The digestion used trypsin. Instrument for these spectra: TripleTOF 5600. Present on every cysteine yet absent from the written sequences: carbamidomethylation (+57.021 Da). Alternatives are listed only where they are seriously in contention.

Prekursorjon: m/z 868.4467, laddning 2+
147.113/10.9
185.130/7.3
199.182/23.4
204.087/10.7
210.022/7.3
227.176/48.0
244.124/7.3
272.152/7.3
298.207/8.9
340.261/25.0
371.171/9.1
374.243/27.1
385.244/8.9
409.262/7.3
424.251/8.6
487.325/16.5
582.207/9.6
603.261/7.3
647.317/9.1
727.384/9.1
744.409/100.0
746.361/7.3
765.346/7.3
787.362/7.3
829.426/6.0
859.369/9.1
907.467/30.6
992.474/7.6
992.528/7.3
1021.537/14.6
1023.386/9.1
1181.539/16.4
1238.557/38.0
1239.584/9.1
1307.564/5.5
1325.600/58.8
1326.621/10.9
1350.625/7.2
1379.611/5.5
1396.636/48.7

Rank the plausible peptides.
LLLASGCNYPCILNK (secure)

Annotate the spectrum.
147.11,y1
185.13,internal-LA
199.18,a2
227.18,b2
340.26,b3
374.24,y3
385.24,internal-LLAS
487.33,y4
727.38,y6-NH3
744.41,y6
746.36,y13-H2O++
829.43,b8
907.47,y7
992.47,b9
1181.54,y9
1238.56,y10
1325.60,y11
1379.61,y12-NH3
1396.64,y12